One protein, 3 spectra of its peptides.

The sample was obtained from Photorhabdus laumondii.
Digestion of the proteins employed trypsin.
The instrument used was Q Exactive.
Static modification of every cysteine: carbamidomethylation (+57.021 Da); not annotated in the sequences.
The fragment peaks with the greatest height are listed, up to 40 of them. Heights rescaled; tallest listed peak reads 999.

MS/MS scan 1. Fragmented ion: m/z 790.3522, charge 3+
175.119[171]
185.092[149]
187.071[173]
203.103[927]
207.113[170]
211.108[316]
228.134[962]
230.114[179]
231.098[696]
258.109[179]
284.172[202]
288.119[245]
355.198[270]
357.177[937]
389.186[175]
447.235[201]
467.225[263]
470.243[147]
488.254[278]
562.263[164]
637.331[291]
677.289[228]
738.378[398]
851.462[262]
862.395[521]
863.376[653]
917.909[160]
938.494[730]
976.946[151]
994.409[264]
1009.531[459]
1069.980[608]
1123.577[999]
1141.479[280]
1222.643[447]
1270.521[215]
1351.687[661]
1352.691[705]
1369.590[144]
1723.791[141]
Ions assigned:
* 284.172 = y2 +HK
* 447.235 = y3 +Y
* 562.263 = y4 +D
* 677.289 = y5 +D
* 863.376 = y6 +W
* 994.409 = y7 +M
* 1141.479 = y8 +F
* 1270.521 = y9 +E
* 1369.590 = y10 +V
* 1723.791 = y13 +PEK
* 862.395 = y13 2+
* 976.946 = y15 2+ +TQ
* 1069.980 = y17 2+ +GE
* 231.098 = b2 +TE
* 288.119 = b3 +G
* 917.909 = y14-NH3 2+
* 203.103 = a2
* 355.198 = int PEK
Peptide: TEGETQPEKVEFMWDDYHK - near certain, 99%
Further peaks fit a co-eluting peptide: VQEVNASLTGIYER/2 at m/z 789.91, with y1 175.119, b2 228.134, b3 357.177, y3 467.225, y5 637.331, y6 738.378, y7 851.462, y8 938.494, y9 1009.531, y10 1123.577, y11 1222.643, y12 1351.687

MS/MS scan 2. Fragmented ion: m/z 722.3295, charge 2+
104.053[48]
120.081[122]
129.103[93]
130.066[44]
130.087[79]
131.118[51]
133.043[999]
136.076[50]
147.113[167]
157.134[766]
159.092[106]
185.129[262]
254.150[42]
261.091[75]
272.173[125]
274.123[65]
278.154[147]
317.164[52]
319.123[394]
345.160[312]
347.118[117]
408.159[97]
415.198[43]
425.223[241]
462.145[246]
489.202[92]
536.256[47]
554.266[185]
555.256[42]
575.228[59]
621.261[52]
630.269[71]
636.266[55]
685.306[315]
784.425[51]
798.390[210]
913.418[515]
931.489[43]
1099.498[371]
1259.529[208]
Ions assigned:
* 147.113 = y1 +K
* 278.154 = y2 +M
* 425.223 = y3 +F
* 554.266 = y4 +E
* 685.306 = y5 +M
* 798.390 = y6 +I
* 913.418 = y7 +D
* 1099.498 = y8 +W
* 1259.529 = y9 +C
* 630.269 = y9 2+
* 185.129 = b2 +AL
* 345.160 = b3 +C
* 129.103 = y1-H2O
* 130.087 = y1-NH3
* 536.256 = y4-H2O
* 621.261 = y9-H2O 2+
* 157.134 = a2
* 317.164 = a3
* 261.091 = int ME
* 274.123 = int LC
* 319.123 = int CW-CO
* 347.118 = int CW
* 408.159 = int MEF
* 415.198 = int WDI
* 462.145 = int CWD
* 489.202 = int DIME
* 575.228 = int LCWD
* 104.053 = M immonium
* 120.081 = F immonium
* 133.043 = C(cam) immonium
* 159.092 = W immonium
Peptide: ALCWDIMEFMK - near certain, 99%

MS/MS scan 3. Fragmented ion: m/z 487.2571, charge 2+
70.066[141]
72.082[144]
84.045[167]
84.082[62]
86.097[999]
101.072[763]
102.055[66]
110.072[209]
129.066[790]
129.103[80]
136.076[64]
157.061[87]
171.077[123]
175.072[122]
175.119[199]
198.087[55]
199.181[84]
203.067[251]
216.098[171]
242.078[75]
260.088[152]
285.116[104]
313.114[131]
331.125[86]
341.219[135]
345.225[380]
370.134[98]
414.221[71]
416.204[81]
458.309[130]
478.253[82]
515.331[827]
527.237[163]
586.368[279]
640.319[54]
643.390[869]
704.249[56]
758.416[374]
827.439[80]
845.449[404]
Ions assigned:
* 175.119 = y1 +R
* 345.225 = y3 +GI
* 458.309 = y4 +L
* 515.331 = y5 +G
* 586.368 = y6 +A
* 643.390 = y7 +G
* 758.416 = y8 +D
* 845.449 = y9 +S
* 129.066 = b2 +GA
* 216.098 = b3 +S
* 331.125 = b4 +D
* 827.439 = y9-H2O
* 414.221 = y9-H2O 2+
* 198.087 = b3-H2O
* 313.114 = b4-H2O
* 370.134 = b5-H2O
* 101.072 = a2
* 478.253 = parent-H2O 2+
* 175.072 = int SD-CO
* 203.067 = int SD
* 242.078 = int SDG-H2O
* 260.088 = int SDG
* 341.219 = int GLGI
* 86.097 = L/I immonium
Peptide: GASDGAGLGIR - near certain, 99%

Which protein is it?
GTPase Obg (obg, Q7MYX6).

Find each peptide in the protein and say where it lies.
GASDGAGLGIR (220-230), ALCWDIMEFMK (323-333), TEGETQPEKVEFMWDDYHK (342-360).

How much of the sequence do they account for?
Sequence coverage: 41/391 residues, 10%.